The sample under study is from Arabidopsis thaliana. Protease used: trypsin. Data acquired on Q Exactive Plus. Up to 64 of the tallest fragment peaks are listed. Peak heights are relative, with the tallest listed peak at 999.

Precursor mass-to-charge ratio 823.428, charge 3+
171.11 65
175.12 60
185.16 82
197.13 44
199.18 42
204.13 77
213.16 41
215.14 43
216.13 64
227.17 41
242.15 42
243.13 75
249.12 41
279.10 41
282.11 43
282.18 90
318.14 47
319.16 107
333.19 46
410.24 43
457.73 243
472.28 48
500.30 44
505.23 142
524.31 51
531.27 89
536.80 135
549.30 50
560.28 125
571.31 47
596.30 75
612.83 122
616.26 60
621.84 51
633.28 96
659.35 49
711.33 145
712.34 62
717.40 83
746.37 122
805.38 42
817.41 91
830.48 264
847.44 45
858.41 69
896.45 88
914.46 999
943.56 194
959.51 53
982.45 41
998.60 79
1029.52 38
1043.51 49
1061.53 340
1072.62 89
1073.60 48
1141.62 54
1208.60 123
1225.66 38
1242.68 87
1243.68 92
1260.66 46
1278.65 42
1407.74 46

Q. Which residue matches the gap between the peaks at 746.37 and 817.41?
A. For a gap of 71.04, the match is alanine (A), with residue mass 71.04.

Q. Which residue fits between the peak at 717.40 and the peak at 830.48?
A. The step is 113.08; leucine or isoleucine (L/I) has residue mass 113.08 and matches it.

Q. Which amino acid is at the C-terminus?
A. Lysine, K.

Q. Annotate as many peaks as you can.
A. 204.13 y2, 319.16 y3, 505.23 y5, 633.28 y6, 746.37 y7, 817.41 y8, 914.46 y9, 457.73 y9++, 1061.53 y10, 531.27 y10++, 1208.60 y11, 171.11 b2, 549.30 b5, 717.40 b7, 830.48 b8, 943.56 b9, 472.28 b9++, 536.80 b10++, 616.26 y6-NH3, 896.45 y9-H2O, 1043.51 y10-H2O, 1141.62 b11-H2O, 571.31 b11-H2O++, 1242.68 b12-H2O, 621.84 b12-H2O++, 199.18 internal-LI-CO, 215.14 internal-IE-CO, 216.13 internal-SK, 227.17 internal-LI, 242.15 internal-LQ, 243.13 internal-IE, 249.12 internal-TF, 282.18 internal-PAL, 410.24 internal-PALQ, 524.31 internal-PALIE, 596.30 internal-PALQGE, 1243.68 b12-H2O isotope

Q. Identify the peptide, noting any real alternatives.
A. LGYSKPALIESTFFPALQGEN(deam)GK [confident, 98%]

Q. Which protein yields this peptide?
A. Tryptophan--tRNA ligase, cytoplasmic (At3g04600, Q9SR15), residues 258 to 280.